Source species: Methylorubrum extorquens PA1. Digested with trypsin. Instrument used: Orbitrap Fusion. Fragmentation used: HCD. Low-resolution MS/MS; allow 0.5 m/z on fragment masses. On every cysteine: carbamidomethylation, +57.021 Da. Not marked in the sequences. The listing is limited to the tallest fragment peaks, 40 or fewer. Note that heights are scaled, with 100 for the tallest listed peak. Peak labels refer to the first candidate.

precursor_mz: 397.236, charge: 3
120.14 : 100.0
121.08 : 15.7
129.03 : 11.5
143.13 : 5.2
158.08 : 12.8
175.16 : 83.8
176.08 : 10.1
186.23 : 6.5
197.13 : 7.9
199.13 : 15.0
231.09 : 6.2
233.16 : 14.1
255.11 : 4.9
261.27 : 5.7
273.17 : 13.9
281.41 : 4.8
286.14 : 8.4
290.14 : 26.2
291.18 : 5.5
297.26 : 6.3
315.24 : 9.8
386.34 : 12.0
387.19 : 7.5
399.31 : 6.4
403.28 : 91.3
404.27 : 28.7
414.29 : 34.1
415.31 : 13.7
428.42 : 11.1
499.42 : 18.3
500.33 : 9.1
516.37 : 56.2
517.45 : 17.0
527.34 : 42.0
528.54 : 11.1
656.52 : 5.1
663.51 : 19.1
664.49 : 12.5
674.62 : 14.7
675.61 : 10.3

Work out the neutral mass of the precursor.
M = (m/z − 1.00728) × 3 = 1188.686 Da.

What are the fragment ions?
y1 +R	175.16
y2 +D	290.14
y3 +I	403.28
y4 +I	516.37
y5 +F	663.51
b2 +KG	186.23
b3 +E	315.24
b4 +V	414.29
b5 +L	527.34
y2-NH3	273.17
b3-H2O	297.26
b5-H2O++	255.11
b6-H2O	656.52
b9-H2O++ or y4-NH3	499.42
F immonium	120.14
y3 13C	404.27
y4 13C	517.45
b5 13C	528.54

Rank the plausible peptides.
KGEVLFIIDR
Estimated probability: 99%

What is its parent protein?
RND efflux transporter, MFP subunit (TK0001_0802, A0A1P8QN76), residues 86 to 95 (shared; other genes: 2).

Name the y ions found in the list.
y1, y2, y3, y4 and y5.

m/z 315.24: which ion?
m/z 315.24 = b3; the first 3 residues (KGE), charge 1+.